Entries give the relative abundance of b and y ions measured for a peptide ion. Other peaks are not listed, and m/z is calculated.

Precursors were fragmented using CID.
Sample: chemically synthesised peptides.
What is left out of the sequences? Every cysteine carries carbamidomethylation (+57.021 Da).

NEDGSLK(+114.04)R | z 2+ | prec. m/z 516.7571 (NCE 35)
#1 175.119 <110> y1
#2 244.093 <290> b2
#3 309.190 <10> y4++
#4 337.701 <20> y5++
#5 359.120 <100> b3
#6 395.214 <70> y6++
#7 416.141 <60> b4
#8 417.257 <190> y2
#9 429.701 <20> b7++
#10 459.736 <430> y7++
#11 503.173 <50> b5
#12 530.341 <120> y3
#13 616.257 <30> b6
#14 617.373 <100> y4
#15 674.394 <450> y5
#16 789.421 <999> y6
#17 858.395 <80> b7
#18 918.464 <20> y7

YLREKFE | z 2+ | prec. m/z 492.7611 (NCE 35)
#1 148.060 <40> y1
#2 277.155 <80> b2
#3 295.129 <310> y2
#4 345.700 <50> b5++
#5 354.687 <20> y5++
#6 411.229 <110> y6++
#7 419.235 <999> b6++
#8 423.224 <50> y3
#9 433.256 <60> b3
#10 552.266 <30> y4
#11 562.298 <90> b4
#12 690.393 <709> b5
#13 708.367 <230> y5
#14 821.452 <50> y6
#15 837.462 <160> b6

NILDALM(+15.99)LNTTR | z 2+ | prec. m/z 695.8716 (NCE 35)
#1 228.134 <170> b2
#2 276.167 <149> y2
#3 341.218 <298> b3
#4 377.214 <383> y3
#5 456.245 <128> b4
#6 491.257 <744> y4
#7 527.282 <191> b5
#8 582.308 <999> y10++
#9 604.341 <531> y5
#10 638.850 <85> y11++
#11 640.366 <340> b6
#12 751.377 <808> y6
#13 787.402 <319> b7
#14 864.461 <617> y7
#15 900.486 <404> b8
#16 935.498 <383> y8
#17 1014.529 <319> b9
#18 1050.525 <914> y9
#19 1115.577 <170> b10
#20 1163.609 <893> y10
#21 1216.624 <64> b11

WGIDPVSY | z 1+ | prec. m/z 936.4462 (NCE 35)
#1 269.113 <20> y2
#2 357.192 <20> b3
#3 465.234 <659> y4
#4 472.219 <250> b4
#5 569.272 <40> b5
#6 580.261 <180> y5
#7 668.340 <609> b6
#8 693.345 <40> y6
#9 750.367 <20> y7
#10 755.372 <999> b7